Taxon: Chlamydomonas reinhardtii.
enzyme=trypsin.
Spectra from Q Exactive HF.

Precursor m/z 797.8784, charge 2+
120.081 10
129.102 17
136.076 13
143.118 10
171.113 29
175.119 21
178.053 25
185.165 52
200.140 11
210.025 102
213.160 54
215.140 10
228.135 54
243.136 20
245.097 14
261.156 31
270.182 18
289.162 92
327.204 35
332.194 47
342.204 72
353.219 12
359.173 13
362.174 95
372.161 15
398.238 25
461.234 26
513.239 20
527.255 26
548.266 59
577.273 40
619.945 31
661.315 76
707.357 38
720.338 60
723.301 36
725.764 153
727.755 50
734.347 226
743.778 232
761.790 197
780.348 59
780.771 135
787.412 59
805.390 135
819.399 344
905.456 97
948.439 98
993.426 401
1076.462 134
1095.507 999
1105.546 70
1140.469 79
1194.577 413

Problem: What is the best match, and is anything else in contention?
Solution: VLELM(ox)GSDWSEAGGK
Estimated confidence: 0.90

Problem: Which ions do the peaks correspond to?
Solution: 129.102 is y_1-H2O, 185.165 is a_2, 213.160 is b_2, 261.156 is y_3, 332.194 is y_4, 342.204 is b_3, 461.234 is y_5, 548.266 is y_6, 734.347 is y_7, 993.426 is y_10, 1076.462 is y_11-CH4SO, 1140.469 is y_11
Further peaks fit a co-eluting peptide: AVVQVFEGTSGIDNR (2+), giving 171.113 is b_2, 175.119 is y_1, 270.182 is b_3, 289.162 is y_2, 398.238 is b_4, 819.399 is y_8, 948.439 is y_9, 1095.507 is y_10, 1194.577 is y_11